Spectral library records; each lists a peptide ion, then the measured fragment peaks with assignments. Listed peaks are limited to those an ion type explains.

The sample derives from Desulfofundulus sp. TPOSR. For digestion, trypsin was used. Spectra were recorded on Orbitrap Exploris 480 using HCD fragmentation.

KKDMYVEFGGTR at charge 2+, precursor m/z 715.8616
'1174.526': 100 = y10
'765.393': 41 = b6
'928.457': 37 = y8
'1059.499': 37 = y9
'651.814': 36 = y11++
'666.326': 35 = b5
'1302.622': 24 = y11
'707.351': 21 = precursor-NH3++
'537.280': 17 = y5
'257.198': 16 = b2
'706.857': 11 = precursor-H2O++
'503.268': 8 = b4
'372.227': 8 = b3
'101.108': 8 = a1
'390.212': 6 = y4
'240.171': 5 = b2-NH3
'175.120': 4 = y1
'894.449': 4 = b7
'1041.509': 3 = b8
'354.215': 3 = b3-H2O
'375.172': 3 = internal KDM
'643.307': 2 = y11-NH3++
'649.307': 2 = b5-NH3
'244.131': 2 = internal KD
'410.140': 2 = internal DMY
'748.369': 2 = b6-NH3
'355.202': 2 = b3-NH3
'239.188': 2 = b2-H2O
'1156.518': 2 = y10-H2O
'737.402': 2 = a6
'333.191': 2 = y3
'642.809': 1 = y11-H2O++
'638.334': 1 = a5
'648.315': 1 = b5-H2O
'1284.619': 1 = y11-H2O
'1256.616': 1 = b11
'136.076': 1 = Imm-Y
Confidence: 0.99

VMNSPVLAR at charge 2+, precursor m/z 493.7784
'756.440': 100 = y7
'203.122': 57 = a2
'555.363': 43 = y5
'642.397': 28 = y6
'231.117': 16 = b2
'887.482': 16 = y8
'739.417': 12 = y7-NH3
'175.120': 8 = y1
'870.458': 8 = y8-NH3
'185.165': 7 = internal VL-CO
'104.054': 7 = Imm-M
'738.432': 6 = y7-H2O
'246.092': 6 = internal MN
'345.163': 5 = b3
'202.084': 5 = internal NS
'458.310': 4 = y4
'278.187': 4 = y5++
'246.157': 3 = y2
'370.214': 3 = y7-NH3++
'359.244': 3 = y3
'174.089': 3 = internal NS-CO
'369.719': 3 = y7-H2O++
'312.696': 3 = y6-H2O++
'538.339': 3 = y5-NH3
'197.130': 2 = internal PV
'213.161': 2 = internal VL
'333.126': 2 = internal MNS
'342.215': 2 = y3-NH3
'432.191': 2 = b4
'169.133': 2 = internal PV-CO
'435.732': 2 = y8-NH3++
'185.094': 2 = internal SP
Confidence: 0.99

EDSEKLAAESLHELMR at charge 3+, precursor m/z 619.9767
'613.972': 100 = precursor-H2O+++
'685.348': 62 = y5
'548.289': 53 = y4
'343.178': 44 = y5++
'578.796': 42 = y10++
'635.338': 35 = y11++
'110.072': 33 = Imm-H
'699.386': 28 = y12++
'538.619': 22 = y14+++
'102.056': 21 = a1
'576.962': 21 = y15+++
'885.466': 20 = y7
'419.246': 18 = y3
'443.236': 16 = y7++
'543.278': 16 = y9++
'1085.548': 14 = y9
'175.120': 13 = y1
'798.427': 13 = y6
'1156.575': 12 = y10
'1014.512': 11 = y8
'807.426': 10 = y14++
'217.083': 10 = a2
'245.078': 9 = b2
'227.067': 8 = b2-H2O
'507.760': 8 = y8++
'684.331': 7 = b6-H2O
'755.366': 6 = b7-H2O
'399.720': 6 = y6++
'1042.468': 6 = b10-H2O
'1060.486': 6 = b10
'763.906': 6 = y13++
'702.330': 6 = b6
'826.397': 5 = b8-H2O
'314.100': 5 = b3-H2O
'306.161': 5 = y2
'1269.660': 5 = y11
'720.341': 5 = b13++
'498.755': 5 = y8-H2O++
'773.368': 5 = b7
'844.411': 5 = b8
'973.453': 5 = b9
'656.321': 4 = b12++ 13C
'185.130': 4 = internal LA
'1155.565': 4 = b11-H2O
'332.112': 4 = b3
'1173.571': 4 = b11
'267.111': 4 = internal HE
'461.155': 4 = b4
'955.442': 3 = b9-H2O
'646.812': 3 = b12-H2O++
'655.823': 3 = b12++
'443.147': 3 = b4-H2O
'458.264': 3 = internal SEKL
Confidence: 0.99

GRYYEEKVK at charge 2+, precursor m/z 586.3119
'129.103': 100 = y1-H2O
'926.441': 81 = b7
'798.345': 67 = b6
'147.114': 52 = y1
'513.259': 52 = b8++
'1025.511': 39 = b8
'246.183': 29 = y2
'669.300': 27 = b5
'577.306': 27 = precursor-H2O++
'130.087': 24 = y1-NH3
'504.254': 24 = b8-H2O++
'997.517': 19 = a8
'770.350': 13 = a6
'240.135': 11 = internal EK-H2O
'463.723': 9 = b7++
'374.275': 8 = y3
'503.321': 8 = y4
'1007.495': 7 = b8-H2O
'958.490': 7 = y7
'228.171': 6 = y2-H2O
'197.104': 5 = b2-NH3
'540.253': 5 = b4
'780.338': 5 = b6-H2O
'214.130': 4 = b2
'641.311': 4 = a5
'258.145': 4 = internal EK
'101.107': 3 = Imm-K
'454.715': 3 = b7-H2O++
'136.076': 3 = Imm-Y
Confidence: 0.99

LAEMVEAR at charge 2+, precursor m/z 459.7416
'734.354': 100 = y6
'805.392': 66 = y7
'157.134': 57 = a2
'605.310': 49 = y5
'185.129': 43 = b2
'474.269': 31 = y4
'246.157': 23 = y2
'375.201': 19 = y3
'175.120': 18 = y1
'104.053': 18 = Imm-M
'314.173': 12 = b3
'716.340': 11 = y6-H2O
'102.056': 9 = Imm-E
'201.087': 8 = internal AE
'173.094': 7 = internal AE-CO
'237.638': 4 = y4++
'332.130': 3 = internal AEM
'112.088': 3 = Imm-R-NH3
'261.092': 3 = internal EM
'358.178': 3 = y3-NH3
'286.179': 2 = a3
'158.094': 2 = y1-NH3
'342.149': 2 = internal EMV-H2O
'360.161': 2 = internal EMV
'303.160': 2 = y5++
Confidence: 0.99